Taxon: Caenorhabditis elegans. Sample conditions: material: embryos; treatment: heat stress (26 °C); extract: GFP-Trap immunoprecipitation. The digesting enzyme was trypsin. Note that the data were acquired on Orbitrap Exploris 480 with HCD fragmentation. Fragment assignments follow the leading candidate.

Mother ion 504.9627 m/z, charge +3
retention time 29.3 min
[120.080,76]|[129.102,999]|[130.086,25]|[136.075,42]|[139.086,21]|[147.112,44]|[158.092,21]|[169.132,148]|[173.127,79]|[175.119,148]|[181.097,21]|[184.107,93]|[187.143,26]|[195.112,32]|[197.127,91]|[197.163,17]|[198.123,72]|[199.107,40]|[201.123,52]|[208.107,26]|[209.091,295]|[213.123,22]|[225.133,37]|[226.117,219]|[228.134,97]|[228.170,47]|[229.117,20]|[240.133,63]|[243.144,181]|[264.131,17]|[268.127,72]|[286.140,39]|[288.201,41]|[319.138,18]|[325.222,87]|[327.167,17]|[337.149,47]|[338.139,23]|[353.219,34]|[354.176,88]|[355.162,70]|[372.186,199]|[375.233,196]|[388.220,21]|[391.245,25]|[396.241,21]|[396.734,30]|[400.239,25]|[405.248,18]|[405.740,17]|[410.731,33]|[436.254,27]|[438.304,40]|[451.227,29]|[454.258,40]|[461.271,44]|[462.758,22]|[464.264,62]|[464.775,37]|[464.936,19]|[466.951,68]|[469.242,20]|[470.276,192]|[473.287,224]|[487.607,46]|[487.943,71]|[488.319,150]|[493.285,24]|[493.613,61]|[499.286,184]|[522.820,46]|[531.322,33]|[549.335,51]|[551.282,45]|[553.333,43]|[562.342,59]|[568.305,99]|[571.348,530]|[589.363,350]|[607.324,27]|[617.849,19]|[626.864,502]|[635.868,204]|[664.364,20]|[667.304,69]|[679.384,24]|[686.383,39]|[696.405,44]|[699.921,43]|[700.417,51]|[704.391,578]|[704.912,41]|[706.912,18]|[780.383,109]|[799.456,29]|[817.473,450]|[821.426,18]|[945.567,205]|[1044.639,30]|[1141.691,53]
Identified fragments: {"y1-NH3": 158.092, "PV-CO internal": 169.132, "LS-CO internal": 173.127, "y1": 175.119, "PV internal": 197.127, "LS internal": 201.123, "b2-H2O": 225.133, "b2-NH3": 226.117, "VK internal": 228.170, "LD internal": 229.117, "b2": 243.144, "y2": 288.201, "PVK internal": 325.222, "b3-H2O": 354.176, "b3-NH3": 355.162, "b3": 372.186, "y3": 375.233, "b7-H2O^2": 396.241, "b7-NH3^2": 396.734, "y7-H2O^2": 400.239, "b7^2": 405.248, "PVKL internal": 438.304, "b4-H2O": 451.227, "b8^2": 462.758, "y8-NH3^2": 464.775, "b4": 469.242, "y8^2": 473.287, "y4": 488.319, "parent-NH3^3": 499.286, "y9^2": 522.820, "b5-NH3": 551.282, "PVKLD internal": 553.333, "y10-H2O^2": 562.342, "b5": 568.305, "y10^2": 571.348, "y5": 589.363, "y11-H2O^2": 626.864, "y11^2": 635.868, "y6-H2O": 686.383, "b6": 696.405, "y12^2": 699.921, "y12^2 M+1": 700.417, "y6": 704.391, "y7-H2O": 799.456, "y7": 817.473, "y8": 945.567, "y9": 1044.639, "y10": 1141.691}
Candidate peptides:
  NKEPVKLDTLSIR (0.99)
PTMs: none
Formula: C66H117N19O21
Precursor error: -0.6 ppm
Matched intensity: 63%
Bonds covered: 12 of 12
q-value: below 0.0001
Protein match: Probable small nuclear ribonucleoprotein Sm D1 (snr-3, Q10013)
Protein positions: 49-61
Protein's organism: Caenorhabditis elegans